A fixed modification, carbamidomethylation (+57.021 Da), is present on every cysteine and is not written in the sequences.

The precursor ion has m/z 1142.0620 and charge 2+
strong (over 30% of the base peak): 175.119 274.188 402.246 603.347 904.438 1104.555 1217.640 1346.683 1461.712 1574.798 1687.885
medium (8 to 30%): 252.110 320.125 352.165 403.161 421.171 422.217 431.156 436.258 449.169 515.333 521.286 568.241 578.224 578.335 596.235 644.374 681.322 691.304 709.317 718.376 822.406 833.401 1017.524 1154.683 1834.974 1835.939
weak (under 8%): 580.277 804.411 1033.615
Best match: EDGFFLLDEISLADDSVLER
Confidence: very strong
Modifications: none
Molecular formula: C101H155N23O37
Error: +6.1 ppm
Explained intensity: 73%
Bond coverage: 13 of 19
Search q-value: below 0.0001
Protein match: Midasin (MDN1, Q9NU22)
Taxon: Homo sapiens
Observed mass: 2282.109 Da
Order not fixed by the main ion series: E1-F4, S16-E19
Peak labels:
mz,ion
175.119,y1
320.125,int. DGF
352.165,int. GFF
421.171,a4
431.156,b4-H2O
449.169,b4
568.241,a5
578.224,b5-H2O
596.235,b5
603.347,y5
681.322,a6
691.304,b6-H2O
709.317,b6
718.376,y6
822.406,b7
833.401,y7
904.438,y8
1017.524,y9
1104.555,y10
1217.640,y11
1346.683,y12
1461.712,y13
1574.798,y14
1687.885,y15

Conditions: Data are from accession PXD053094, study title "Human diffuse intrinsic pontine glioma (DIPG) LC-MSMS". This sample is of Homo sapiens origin. The study examines how H3.3K27M oncohistones drive CREB5/ID1 expression to sustain stem-like states in diffuse intrinsic pontine glioma cells, and how CREB5 cooperates with BRG1. Flag-tag immunoprecipitation coupled with mass spectrometry was used to identify interaction partners of a Flag-tagged bait, compared with an empty-vector control. Recorded for this sample: material: anti-Flag immunoprecipitate from whole-cell lysate; extract: Flag affinity pull-down, SDS-PAGE gel bands. Proteolytic enzyme: trypsin. Fragmentation by HCD; spectra measured on Q Exactive HF.